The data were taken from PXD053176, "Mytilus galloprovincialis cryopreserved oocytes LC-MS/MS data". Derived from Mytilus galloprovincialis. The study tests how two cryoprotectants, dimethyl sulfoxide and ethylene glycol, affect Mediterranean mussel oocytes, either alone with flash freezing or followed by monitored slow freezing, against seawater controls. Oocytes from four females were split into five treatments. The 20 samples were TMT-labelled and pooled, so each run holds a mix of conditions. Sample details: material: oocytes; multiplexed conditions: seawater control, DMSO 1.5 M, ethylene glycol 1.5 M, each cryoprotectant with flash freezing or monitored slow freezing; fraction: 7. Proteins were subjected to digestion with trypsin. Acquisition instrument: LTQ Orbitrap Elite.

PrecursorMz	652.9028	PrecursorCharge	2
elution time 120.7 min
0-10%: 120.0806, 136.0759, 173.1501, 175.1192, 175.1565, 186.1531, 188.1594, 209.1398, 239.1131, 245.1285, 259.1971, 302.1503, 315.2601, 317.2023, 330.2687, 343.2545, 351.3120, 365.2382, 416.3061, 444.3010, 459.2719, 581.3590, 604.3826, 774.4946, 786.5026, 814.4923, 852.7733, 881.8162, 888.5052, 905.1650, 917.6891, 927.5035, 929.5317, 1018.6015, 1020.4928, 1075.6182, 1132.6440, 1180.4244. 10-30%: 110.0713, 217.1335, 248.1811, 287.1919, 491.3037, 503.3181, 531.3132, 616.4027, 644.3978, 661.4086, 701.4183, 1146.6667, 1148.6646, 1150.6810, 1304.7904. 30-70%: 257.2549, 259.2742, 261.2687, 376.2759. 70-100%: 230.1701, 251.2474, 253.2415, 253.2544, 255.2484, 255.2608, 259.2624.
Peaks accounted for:
376.2759	y1 +K(+229.16)
491.3037	y2 +D
604.3826	y3 +I
661.4086	y4 +G
774.4946	y5 +I
287.1919	b1 +(+229.16)-G
531.3132	b3 +PF
644.3978	b4 +I
701.4183	b5 +G
929.5317	b7 +ID
259.1971	a1
503.3181	a3
616.4027	a4
1304.7904	parent
120.0806	imm. F
230.1701	tag ion
First choice: (+229.16)-GPFIGIDK(+229.16)
How sure: 0.99
Formula: C56[13C]8H103N11[15N]2O15; Calculated monoisotopic mass: 1303.7906 Da; Error: +0.4 ppm; Matched intensity: 27%; Bond coverage: 6 of 7; Source protein: Enoyl reductase (ER) domain-containing protein (MGAL_10B037349, A0A8B6CCE9); Residues: 375-382; Measured neutral mass: 1303.791 Da